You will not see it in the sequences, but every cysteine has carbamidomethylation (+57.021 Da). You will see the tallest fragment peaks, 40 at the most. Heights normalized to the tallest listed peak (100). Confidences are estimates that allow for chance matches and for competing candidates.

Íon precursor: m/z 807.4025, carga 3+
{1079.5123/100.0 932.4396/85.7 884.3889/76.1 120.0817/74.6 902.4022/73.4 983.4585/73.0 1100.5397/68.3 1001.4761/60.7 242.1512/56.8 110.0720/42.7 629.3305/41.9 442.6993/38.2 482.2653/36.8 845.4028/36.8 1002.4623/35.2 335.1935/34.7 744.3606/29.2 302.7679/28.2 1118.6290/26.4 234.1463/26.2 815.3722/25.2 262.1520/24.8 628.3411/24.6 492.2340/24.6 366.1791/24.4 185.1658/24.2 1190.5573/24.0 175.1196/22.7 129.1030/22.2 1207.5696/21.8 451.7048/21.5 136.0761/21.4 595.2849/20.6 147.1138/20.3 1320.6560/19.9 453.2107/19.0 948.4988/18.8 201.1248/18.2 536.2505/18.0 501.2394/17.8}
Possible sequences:
* DLHSTFNSVVLQFSTDFFTSK (very high, 99%)
Mods: none | Elemental formula: C111H162N26O35 | Calculated monoisotopic mass: 2419.1696 Da | Precursor mass error: +6.6 ppm | Backbone bonds with an ion: 16 of 20 | Precursor neutral mass: 2419.186 Da | Order taken from the database: D1-H3, T5-N7
Fragment matches: y1 +K = 147.1138 | y2 +S = 234.1463 | y3 +T = 335.1935 | y4 +F = 482.2653 | y5 +F = 629.3305 | y6 +D = 744.3606 | y7 +T = 845.4028 | y8 +S = 932.4396 | y9 +F = 1079.5123 | y10 +Q = 1207.5696 | y11 +L = 1320.6560 | b3 +DLH = 366.1791 | b4 +S = 453.2107 | b7 +TFN = 815.3722 | b8 +S = 902.4022 | b8 2+ = 451.7048 | b9 +V = 1001.4761 | b9 2+ = 501.2394 | b10 +V = 1100.5397 | y1-H2O = 129.1030 | y10-NH3 = 1190.5573 | y10-H2O 2+ = 595.2849 | b5-H2O = 536.2505 | b8-H2O = 884.3889 | b8-H2O 2+ = 442.6993 | b9-H2O = 983.4585 | b9-H2O 2+ = 492.2340 | a2 = 201.1248 | internal LQ = 242.1512 | immonium H = 110.0720 | immonium F = 120.0817

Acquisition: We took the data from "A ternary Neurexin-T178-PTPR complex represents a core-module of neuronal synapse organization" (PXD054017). Organisms in this study: Mus musculus and Rattus norvegicus. Proteins were subjected to digestion with trypsin. Precursor fragmentation: HCD.